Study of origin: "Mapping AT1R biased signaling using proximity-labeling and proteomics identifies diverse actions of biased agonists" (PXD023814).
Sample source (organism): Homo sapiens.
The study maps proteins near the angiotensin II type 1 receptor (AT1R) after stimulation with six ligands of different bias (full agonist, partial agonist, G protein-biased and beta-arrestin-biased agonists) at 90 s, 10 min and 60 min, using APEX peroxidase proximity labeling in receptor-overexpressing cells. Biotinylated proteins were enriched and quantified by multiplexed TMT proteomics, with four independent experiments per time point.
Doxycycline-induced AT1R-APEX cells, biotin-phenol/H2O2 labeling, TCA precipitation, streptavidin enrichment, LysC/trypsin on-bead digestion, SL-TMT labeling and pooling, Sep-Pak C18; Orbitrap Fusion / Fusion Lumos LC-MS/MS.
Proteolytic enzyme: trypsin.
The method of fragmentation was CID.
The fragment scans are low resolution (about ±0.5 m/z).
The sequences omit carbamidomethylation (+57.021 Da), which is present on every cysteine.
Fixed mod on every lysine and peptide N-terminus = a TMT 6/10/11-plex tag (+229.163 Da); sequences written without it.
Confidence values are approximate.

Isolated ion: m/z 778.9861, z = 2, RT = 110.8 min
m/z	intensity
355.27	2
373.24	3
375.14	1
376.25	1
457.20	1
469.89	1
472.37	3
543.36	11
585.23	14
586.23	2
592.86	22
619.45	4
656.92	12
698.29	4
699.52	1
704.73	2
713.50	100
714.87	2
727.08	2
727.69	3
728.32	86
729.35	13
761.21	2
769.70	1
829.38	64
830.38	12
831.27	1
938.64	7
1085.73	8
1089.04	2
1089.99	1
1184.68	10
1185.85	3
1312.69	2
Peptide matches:
- GLNTIPLFVQLL	highly likely, 90%
Matched intensity: 53%
Protein's organism: Homo sapiens
Order not shown by the fragments: G1-I5, P6-L7, Q10-L12
Marked peaks:
ion	m/z
y3-H2O	355.27
y3	373.24
y4	472.37
y5	619.45
b5	728.32
b5 isotope	729.35
y7	829.38
y7 isotope	830.38
b7	938.64
b8	1085.73
b9	1184.68
b9 isotope	1185.85